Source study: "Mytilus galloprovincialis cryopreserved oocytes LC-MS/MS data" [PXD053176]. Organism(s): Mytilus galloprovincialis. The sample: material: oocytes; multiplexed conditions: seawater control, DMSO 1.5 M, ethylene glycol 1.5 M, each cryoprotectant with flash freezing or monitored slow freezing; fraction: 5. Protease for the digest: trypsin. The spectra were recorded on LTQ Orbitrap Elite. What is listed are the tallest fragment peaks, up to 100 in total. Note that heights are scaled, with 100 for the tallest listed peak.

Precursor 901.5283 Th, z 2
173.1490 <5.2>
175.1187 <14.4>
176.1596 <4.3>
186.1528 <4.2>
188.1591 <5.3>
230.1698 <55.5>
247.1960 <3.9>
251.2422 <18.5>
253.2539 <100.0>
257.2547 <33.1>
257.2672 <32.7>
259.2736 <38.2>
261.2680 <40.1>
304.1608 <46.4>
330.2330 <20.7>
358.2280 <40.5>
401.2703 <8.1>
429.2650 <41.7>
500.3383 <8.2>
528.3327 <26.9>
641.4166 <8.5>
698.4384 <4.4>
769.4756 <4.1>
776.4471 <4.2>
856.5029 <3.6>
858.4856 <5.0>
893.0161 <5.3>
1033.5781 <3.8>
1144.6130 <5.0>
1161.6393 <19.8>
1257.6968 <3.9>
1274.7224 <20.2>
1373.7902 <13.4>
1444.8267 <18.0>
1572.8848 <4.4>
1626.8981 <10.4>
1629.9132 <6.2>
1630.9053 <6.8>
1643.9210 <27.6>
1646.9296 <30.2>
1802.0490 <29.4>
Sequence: [TMT6plex]-QAVLGASAVK[TMT6plex]DER
Match probability: 99%
Alternative assignments: none close
Theoretical neutral mass: 1801.0463 Da; Precursor error: -2.4 ppm; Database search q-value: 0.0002; Measured neutral mass: 1801.042 Da; Residues whose order the peaks leave open: A8-V9, K10-D11
What each peak is: {"175.1187": "y1", "230.1698": "whole tag", "304.1608": "y2", "330.2330": "a1", "358.2280": "b1", "401.2703": "a2", "429.2650": "b2", "500.3383": "a3", "528.3327": "b3", "641.4166": "b4", "698.4384": "b5", "769.4756": "b6", "776.4471": "y4", "856.5029": "b7", "858.4856": "y5-NH3", "893.0161": "precursor-NH3 2+", "1033.5781": "y7", "1144.6130": "y9-NH3", "1161.6393": "y9", "1257.6968": "y10-NH3", "1274.7224": "y10", "1373.7902": "y11", "1444.8267": "y12", "1802.0490": "precursor"}